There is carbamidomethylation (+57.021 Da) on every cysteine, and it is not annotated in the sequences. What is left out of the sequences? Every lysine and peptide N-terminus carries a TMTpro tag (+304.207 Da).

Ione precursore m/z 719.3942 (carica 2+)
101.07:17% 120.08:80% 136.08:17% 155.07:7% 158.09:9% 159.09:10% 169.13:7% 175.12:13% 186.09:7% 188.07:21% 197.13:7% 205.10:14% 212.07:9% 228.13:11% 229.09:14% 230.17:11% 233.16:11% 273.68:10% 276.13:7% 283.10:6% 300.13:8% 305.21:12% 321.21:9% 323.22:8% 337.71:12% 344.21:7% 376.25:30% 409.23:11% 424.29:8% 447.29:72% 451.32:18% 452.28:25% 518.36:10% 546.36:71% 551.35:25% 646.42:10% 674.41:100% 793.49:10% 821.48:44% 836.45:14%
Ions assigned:
- y1, 205.10
- y2, 276.13
- b1, 376.25
- b2, 447.29
- b3, 546.36
- b4, 674.41
- b5, 821.48
- a3, 518.36
- a4, 646.42
- a5, 793.49
- NA-CO internal, 158.09
- NA internal, 186.09
- VQ internal, 228.13
- NN internal, 229.09
- NNA internal, 300.13
- Imm-Q, 101.07
- Imm-F, 120.08
- Imm-W, 159.09
- tag ion, 305.21
Putative IDs:
1. AAVQFLNNAW [99%]
Bond coverage: 7 of 9
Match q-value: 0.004
Protein match: U3 small nucleolar RNA-associated protein NOL7 (NOL7, Q9UMY1)
Protein positions: 224-233
Taxon: Homo sapiens
Measured neutral mass: 1436.774 Da

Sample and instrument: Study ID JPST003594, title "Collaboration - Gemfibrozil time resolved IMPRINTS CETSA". The sample was taken from Homo sapiens. The sample: strain: PC3; fraction: 17. Digestion of the proteins employed trypsin. Mass spectrometer: Q Exactive. Fragmentation method: HCD.